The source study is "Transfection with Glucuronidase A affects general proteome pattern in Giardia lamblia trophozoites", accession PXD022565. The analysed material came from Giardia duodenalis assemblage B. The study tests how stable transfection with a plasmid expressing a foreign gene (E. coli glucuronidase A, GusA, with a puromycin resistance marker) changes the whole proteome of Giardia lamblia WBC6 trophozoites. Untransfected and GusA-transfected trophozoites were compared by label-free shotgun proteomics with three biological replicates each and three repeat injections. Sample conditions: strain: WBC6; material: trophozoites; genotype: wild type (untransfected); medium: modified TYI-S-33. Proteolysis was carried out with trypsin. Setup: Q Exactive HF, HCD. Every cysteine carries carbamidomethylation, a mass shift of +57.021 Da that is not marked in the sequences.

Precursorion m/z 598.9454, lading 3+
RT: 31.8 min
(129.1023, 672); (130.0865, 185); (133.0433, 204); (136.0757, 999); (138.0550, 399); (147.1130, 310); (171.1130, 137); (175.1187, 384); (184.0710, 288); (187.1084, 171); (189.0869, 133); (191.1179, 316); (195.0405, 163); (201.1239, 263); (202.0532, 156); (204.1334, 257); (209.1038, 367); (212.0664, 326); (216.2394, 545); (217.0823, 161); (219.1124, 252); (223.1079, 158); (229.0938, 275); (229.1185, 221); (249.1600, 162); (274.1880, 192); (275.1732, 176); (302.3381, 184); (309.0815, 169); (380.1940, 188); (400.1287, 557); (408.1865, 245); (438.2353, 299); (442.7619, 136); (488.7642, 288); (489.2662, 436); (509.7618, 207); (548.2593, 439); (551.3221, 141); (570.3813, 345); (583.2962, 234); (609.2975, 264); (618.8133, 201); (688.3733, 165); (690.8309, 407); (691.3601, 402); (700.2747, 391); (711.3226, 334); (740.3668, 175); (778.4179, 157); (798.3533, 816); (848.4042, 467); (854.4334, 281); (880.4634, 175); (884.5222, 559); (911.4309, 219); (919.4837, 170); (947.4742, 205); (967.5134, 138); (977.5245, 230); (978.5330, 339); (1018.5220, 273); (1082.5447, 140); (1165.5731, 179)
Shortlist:
  NNNSEAFAVCHIYAGK, 0.99
Elemental formula: C77H115N23O25S | Calculated monoisotopic mass: 1793.8155 Da | Error: -0.6 ppm | Intensity explained: 32% | Bond coverage: 12 of 15 | Source protein: SSU ribosomal protein S11P/S14 (QR46_3214, A0A132NRQ9) | Order not fixed by the main ion series: N3-E5
Fragment ions:
* 129.1023 = y1-H2O
* 130.0865 = y1-NH3
* 133.0433 = imm(C(cam))
* 136.0757 = imm(Y)
* 147.1130 = y1
* 187.1084 = y2-NH3
* 204.1334 = y2
* 212.0664 = b2-NH3
* 229.0938 = b2
* 275.1732 = y3
* 438.2353 = y4
* 509.7618 = y9(2+)
* 551.3221 = y5
* 583.2962 = y10(2+)
* 618.8133 = y11(2+)
* 688.3733 = y6
* 848.4042 = y7
* 947.4742 = y8
* 1018.5220 = y9
* 1165.5731 = y10